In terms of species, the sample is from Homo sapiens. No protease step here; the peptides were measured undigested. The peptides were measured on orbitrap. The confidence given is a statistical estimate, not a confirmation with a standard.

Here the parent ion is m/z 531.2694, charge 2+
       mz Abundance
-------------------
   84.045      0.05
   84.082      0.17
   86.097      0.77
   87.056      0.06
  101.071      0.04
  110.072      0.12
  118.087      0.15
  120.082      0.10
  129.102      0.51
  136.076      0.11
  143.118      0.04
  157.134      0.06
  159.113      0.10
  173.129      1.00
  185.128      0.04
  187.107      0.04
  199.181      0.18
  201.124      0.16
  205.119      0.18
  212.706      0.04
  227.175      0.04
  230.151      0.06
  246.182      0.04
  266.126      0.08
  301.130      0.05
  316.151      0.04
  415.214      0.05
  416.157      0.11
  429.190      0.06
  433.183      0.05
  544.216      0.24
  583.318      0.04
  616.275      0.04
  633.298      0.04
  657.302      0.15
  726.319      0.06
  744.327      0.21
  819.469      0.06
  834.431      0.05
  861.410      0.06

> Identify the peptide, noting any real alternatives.
SLDYHQLSV
Certainty: confident
Other possibilities: none

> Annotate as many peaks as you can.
{"imm Q-NH3": 84.045, "imm L/I": 86.097, "imm Q": 101.071, "imm H": 110.072, "y1": 118.087, "imm Y": 136.076, "a2": 173.129, "y2-H2O": 187.107, "b2": 201.124, "y2": 205.119, "internal HQ": 266.126, "internal YH": 301.130, "b3": 316.151, "internal DYH": 416.157, "internal YHQ": 429.190, "internal DYHQ": 544.216, "y5": 583.318, "b5": 616.275, "b6-H2O": 726.319, "b6": 744.327, "y7": 861.410}

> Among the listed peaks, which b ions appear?
b2, b3, b5 and b6.

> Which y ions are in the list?
y1, y2, y5 and y7.

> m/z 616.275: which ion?
The ion b5 gives the peak at m/z 616.275; it corresponds to the first 5 residues (SLDYH), charge 1+.

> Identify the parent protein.
E3 ubiquitin-protein ligase DZIP3 (DZIP3, Q86Y13), residues 559 to 567.